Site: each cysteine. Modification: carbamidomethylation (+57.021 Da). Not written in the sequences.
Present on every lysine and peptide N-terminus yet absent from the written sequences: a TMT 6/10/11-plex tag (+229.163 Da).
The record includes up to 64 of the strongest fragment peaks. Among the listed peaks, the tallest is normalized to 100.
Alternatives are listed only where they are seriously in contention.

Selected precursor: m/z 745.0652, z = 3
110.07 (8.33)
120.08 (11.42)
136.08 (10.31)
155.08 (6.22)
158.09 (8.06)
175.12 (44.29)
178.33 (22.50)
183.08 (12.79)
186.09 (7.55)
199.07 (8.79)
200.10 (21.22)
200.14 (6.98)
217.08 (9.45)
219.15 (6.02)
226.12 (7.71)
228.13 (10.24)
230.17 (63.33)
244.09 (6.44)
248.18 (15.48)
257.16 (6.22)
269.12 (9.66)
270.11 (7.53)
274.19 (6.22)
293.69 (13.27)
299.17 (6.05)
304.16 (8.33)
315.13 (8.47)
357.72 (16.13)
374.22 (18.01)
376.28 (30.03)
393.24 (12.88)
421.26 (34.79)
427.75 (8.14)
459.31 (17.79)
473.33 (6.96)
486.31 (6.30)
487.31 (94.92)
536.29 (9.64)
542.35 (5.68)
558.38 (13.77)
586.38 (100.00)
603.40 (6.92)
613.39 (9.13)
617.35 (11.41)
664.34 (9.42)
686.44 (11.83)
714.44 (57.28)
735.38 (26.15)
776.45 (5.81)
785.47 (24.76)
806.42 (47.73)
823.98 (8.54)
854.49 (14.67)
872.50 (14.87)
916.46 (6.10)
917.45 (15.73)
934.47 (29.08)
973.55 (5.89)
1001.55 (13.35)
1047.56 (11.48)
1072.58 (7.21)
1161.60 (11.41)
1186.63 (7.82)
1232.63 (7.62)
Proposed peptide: GSLVQASEANLQAAQDFVR (high, 99%)
Calculated monoisotopic mass: 2232.1701 Da; Precursor mass error: +1.6 ppm; Intensity explained: 77%; Bond coverage: 17 of 18; Neutral mass: 2232.174 Da; Order not fixed by the main ion series: G1-S2
Peaks accounted for: 120.08: immonium F, 158.09: y1-NH3, 175.12: y1, 186.09: int(AN), 199.07: int(SE-H2O), 200.10: int(QA), 200.14: int(VQ-CO), 217.08: int(SE), 228.13: int(VQ), 230.17: cleaved tag, 244.09: int(QD), 257.16: y2-NH3, 274.19: y2, 299.17: int(VQA), 315.13: int(EAN), 374.22: b2, 421.26: y3, 459.31: a3, 487.31: b3, 536.29: y4, 558.38: a4, 586.38: b4, 664.34: y5, 686.44: a5, 714.44: b5, 735.38: y6, 785.47: b6, 806.42: y7, 854.49: b7-H2O, 872.50: b7, 916.46: y8-H2O, 917.45: y8-NH3, 934.47: y8, 973.55: a8, 1001.55: b8, 1047.56: y9, 1072.58: b9, 1161.60: y10, 1186.63: b10, 1232.63: y11

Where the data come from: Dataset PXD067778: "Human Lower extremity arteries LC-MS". Sample organism: Homo sapiens. Recorded for this sample: material: lower extremity artery. Protease used: trypsin. Precursors were fragmented using HCD; instrument: TripleTOF 5600.